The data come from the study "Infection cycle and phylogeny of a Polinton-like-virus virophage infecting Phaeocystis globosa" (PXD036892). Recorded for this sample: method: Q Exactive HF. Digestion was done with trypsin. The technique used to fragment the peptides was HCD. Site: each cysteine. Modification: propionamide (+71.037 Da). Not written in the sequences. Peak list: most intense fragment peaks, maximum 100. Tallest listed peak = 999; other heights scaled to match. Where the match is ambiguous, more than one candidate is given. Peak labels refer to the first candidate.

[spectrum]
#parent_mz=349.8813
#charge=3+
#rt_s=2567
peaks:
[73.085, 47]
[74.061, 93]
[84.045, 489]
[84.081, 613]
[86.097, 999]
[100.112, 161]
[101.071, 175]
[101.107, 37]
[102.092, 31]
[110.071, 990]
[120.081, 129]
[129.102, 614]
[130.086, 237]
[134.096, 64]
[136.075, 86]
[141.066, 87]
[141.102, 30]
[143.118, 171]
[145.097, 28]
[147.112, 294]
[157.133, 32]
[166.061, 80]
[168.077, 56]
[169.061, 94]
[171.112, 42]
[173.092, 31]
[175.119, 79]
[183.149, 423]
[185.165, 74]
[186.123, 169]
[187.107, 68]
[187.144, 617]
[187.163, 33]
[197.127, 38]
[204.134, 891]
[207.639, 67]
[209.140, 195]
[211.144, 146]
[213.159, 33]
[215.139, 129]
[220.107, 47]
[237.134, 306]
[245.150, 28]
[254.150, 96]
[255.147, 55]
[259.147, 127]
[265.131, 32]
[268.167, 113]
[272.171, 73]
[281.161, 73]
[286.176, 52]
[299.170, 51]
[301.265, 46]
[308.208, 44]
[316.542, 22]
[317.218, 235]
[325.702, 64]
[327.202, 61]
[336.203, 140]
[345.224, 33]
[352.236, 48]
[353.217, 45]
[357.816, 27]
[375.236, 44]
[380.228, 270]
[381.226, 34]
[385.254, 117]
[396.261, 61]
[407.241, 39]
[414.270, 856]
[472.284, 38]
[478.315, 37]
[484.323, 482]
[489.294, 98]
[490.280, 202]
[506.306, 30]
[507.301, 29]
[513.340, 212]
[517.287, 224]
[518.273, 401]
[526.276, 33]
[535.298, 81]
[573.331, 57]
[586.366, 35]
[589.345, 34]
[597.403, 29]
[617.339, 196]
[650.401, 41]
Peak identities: y1 +K at 147.112, y1++ at 74.061, y2 +G at 204.134, y3 +I at 317.218, y4 +P at 414.270, y4++ at 207.639, y5 +V at 513.340, y6 +H at 650.401, y6++ at 325.702, y7++ +V at 375.236, b3 +QGI at 299.170, b5 +VH at 535.298, y1-H2O at 129.102, y1-NH3 at 130.086, y2-H2O at 186.123, y2-NH3 at 187.107, y4-H2O at 396.261, b2-H2O at 168.077, b2-NH3 at 169.061, b3-H2O at 281.161, b4-H2O at 380.228, b5-H2O at 517.287, b5-NH3 at 518.273, b5-H2O++ at 259.147, b6-NH3 at 617.339, a1 at 101.071, a5 at 507.301, int GI-CO at 143.118, int GI at 171.112, int PI-CO at 183.149, int IV-CO at 185.165, int VP at 197.127, int VH-CO at 209.140, int PI at 211.144, int IV at 213.159, int VH at 237.134, int PIG at 268.167, int VHV at 336.203, int GIVH at 407.241, imm. Q-NH3 at 84.045, imm. K-NH3 at 84.081, imm. L/I at 86.097, imm. K at 101.107, imm. H at 110.071
Proposed peptide: QGIVHVPIGK
Confidence: 99%
Modified residues: none
Formula: C48H82N14O12
Precursor mass error: -1.5 ppm
Matched intensity: 75%
Backbone bonds with an ion: 7 of 9
Source protein: Ribosomal protein (PANT1444_LOCUS6921, A0A7S0EE90)
Stretches of unproven order: Q1-I3